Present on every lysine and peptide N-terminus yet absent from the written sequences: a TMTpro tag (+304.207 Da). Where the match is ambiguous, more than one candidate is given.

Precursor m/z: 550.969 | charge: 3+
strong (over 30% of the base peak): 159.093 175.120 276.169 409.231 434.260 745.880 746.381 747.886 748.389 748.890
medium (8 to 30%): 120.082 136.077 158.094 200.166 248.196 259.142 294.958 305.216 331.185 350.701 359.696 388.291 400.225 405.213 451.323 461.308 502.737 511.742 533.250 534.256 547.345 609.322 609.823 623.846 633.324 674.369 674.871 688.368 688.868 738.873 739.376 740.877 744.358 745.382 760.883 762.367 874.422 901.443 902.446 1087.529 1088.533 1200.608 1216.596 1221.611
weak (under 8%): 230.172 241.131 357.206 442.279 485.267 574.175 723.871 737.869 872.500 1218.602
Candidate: ELWREVEETR (99%)
Mods: only the fixed ones; Explained intensity: 41%; Cleavages seen: 8 of 9; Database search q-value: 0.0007; Observed mass: 1649.885 Da; Residues the ladder does not order: W3-R4
Annotation: 158.094: y1-17, 159.093: imm(W), 175.120: y1, 259.142: y2-17, 276.169: y2, 305.216: tag ion, 405.213: y3, 434.260: b1, 534.256: y4, 547.345: b2, 609.322: y9^2, 623.846: b7^2, 633.324: y5, 688.368: b8^2, 688.868: b8^2 isotope, 744.358: y6-18, 762.367: y6, 872.500: b4-17, 901.443: y7-17, 902.446: y7-17 isotope, 1087.529: y8-17, 1088.533: y8-17 isotope, 1200.608: y9-17

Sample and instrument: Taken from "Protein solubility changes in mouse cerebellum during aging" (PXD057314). Source species: Mus musculus. Conditions of this sample: run type: fraction series; material: cerebellum; fraction: 54. Proteolytic enzyme: trypsin. The spectra come from Orbitrap Exploris 480, and fragmentation was by HCD.